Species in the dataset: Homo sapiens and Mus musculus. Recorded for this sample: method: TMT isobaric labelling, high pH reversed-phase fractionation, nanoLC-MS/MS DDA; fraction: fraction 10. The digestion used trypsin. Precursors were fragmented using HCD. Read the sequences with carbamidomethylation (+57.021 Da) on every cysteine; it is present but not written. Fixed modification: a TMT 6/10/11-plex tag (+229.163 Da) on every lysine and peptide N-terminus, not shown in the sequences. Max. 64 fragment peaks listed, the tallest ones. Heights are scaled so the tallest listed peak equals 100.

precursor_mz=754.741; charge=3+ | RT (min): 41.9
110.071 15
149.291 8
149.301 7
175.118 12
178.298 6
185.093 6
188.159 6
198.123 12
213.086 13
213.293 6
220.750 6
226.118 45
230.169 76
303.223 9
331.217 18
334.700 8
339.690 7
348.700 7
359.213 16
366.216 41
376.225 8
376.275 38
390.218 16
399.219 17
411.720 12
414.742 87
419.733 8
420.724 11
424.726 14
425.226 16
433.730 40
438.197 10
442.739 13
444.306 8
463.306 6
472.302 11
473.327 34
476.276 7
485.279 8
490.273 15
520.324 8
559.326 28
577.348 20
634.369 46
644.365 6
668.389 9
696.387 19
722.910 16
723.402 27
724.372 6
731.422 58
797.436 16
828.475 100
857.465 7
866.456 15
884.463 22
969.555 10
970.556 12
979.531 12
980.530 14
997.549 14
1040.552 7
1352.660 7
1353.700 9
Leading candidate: EISHTSLPQPDPPGGGSK
Conf.: almost certain
Other contenders: none close
PTMs: only the fixed ones | Formula: C93[13C]8H162N24[15N]2O32 | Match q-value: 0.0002 | Protein match: Transcription factor 20 (Tcf20, Q9EPQ8) | Residues: 675-692 | Observed mass: 2261.201 Da
Fragment ions:
mz,ion
376.28,y1
463.31,y2
520.32,y3
577.35,y4
634.37,y5
731.42,y6
366.22,y6++
828.48,y7
414.74,y7++
1040.55,y9
359.21,b1
472.30,b2
559.33,b3
696.39,b4
348.70,b4++
797.44,b5
399.22,b5++
884.46,b6
442.74,b6++
997.55,b7
339.69,b4-H2O++
390.22,b5-H2O++
866.46,b6-H2O
433.73,b6-H2O++
979.53,b7-H2O
490.27,b7-H2O++
331.22,a1
444.31,a2
668.39,a4
969.56,a7
185.09,internal-PD-CO
198.12,internal-PQ-CO
213.09,internal-PD
226.12,internal-PQ
438.20,internal-PQPD
110.07,imm(H)
230.17,tag ion
980.53,b7-H2O 13C